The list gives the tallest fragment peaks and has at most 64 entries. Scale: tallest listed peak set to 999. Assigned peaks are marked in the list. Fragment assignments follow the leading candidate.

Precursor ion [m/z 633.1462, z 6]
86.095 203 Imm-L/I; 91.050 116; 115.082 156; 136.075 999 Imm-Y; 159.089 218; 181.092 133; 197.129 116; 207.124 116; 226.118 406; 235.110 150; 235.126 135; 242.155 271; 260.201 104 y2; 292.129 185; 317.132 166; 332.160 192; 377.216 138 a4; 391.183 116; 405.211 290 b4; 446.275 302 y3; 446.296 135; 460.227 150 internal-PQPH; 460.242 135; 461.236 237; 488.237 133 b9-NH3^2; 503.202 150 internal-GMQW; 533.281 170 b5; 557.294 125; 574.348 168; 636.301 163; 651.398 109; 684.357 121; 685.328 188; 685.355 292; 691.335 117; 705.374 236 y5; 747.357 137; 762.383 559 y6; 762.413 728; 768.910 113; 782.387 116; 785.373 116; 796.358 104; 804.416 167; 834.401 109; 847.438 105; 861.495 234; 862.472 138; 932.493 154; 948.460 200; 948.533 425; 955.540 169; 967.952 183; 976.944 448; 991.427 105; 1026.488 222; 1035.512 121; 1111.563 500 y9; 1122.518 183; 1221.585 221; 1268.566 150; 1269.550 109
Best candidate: AAVYQPQPHPQPPPYGHC(cam)VTDSGVVYSVGMQWLK 0.60
Measured neutral mass: 3792.834 Da

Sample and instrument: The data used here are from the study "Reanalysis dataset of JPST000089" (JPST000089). Source organism: Homo sapiens. Experimental condition: strain: TIG-120; material: dermal fibroblast cells. Protease: trypsin. These spectra were measured on TripleTOF 5600.